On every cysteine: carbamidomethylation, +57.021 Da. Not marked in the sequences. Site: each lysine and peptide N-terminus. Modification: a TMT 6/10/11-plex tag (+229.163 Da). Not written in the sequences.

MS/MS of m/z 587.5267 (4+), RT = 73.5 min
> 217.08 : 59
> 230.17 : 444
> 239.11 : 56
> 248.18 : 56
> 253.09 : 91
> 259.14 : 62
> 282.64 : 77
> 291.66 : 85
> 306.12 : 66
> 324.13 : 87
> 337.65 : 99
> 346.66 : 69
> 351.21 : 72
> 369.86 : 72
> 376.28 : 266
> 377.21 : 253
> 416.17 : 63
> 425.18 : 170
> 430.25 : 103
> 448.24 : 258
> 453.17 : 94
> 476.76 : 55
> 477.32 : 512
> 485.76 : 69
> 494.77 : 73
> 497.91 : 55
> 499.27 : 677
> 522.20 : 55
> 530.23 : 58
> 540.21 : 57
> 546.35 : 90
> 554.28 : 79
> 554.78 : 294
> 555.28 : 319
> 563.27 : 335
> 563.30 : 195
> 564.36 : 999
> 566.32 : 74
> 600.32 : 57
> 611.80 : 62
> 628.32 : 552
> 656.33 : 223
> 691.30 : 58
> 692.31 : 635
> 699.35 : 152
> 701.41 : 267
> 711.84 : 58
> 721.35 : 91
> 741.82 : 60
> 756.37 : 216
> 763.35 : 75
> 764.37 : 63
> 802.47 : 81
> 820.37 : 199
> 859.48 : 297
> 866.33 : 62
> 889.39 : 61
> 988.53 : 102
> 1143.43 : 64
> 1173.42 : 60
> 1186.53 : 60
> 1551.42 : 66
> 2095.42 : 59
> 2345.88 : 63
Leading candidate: M[+15.9949]ADEAGSEADHEGTHSTK 0.99
Theoretical neutral mass: 2346.0800 Da; Backbone bonds with an ion: 15 of 17; Protein match: Fibrinogen alpha chain (FGA, P02671); Protein positions: 603-620; Protein's organism: Homo sapiens
What each peak is:
ion	m/z
SE internal	217.08
intact tag	230.17
TH internal	239.11
DH internal	253.09
ADH internal	324.13
y4^2	351.21
y1	376.28
b1	377.21
HEGT internal	425.18
y6^2	430.25
b2	448.24
EADH internal	453.17
y2	477.32
y7-18^2	485.76
y7^2	494.77
b3-64	499.27
y3-18	546.35
y8-17^2	554.78
y8-17^2 iso1	555.28
b3	563.27
y8^2	563.30
y3	564.36
y9-18^2	611.80
b4-64	628.32
y10^2	656.33
b4	692.31
b5-64	699.35
y4	701.41
y11-18^2	711.84
b6-64	756.37
b5	763.35
y12^2	764.37
y5	802.47
b6	820.37
y6	859.48
b7-18	889.39
y7	988.53

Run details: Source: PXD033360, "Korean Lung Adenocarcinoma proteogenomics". Sample source (organism): Homo sapiens. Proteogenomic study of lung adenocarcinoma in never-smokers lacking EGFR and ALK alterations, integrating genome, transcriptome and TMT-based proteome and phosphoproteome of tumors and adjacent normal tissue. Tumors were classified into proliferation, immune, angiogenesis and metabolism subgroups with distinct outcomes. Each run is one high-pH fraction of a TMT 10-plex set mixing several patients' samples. Digestion was done with trypsin. Fragmentation: HCD; instrument: Q Exactive.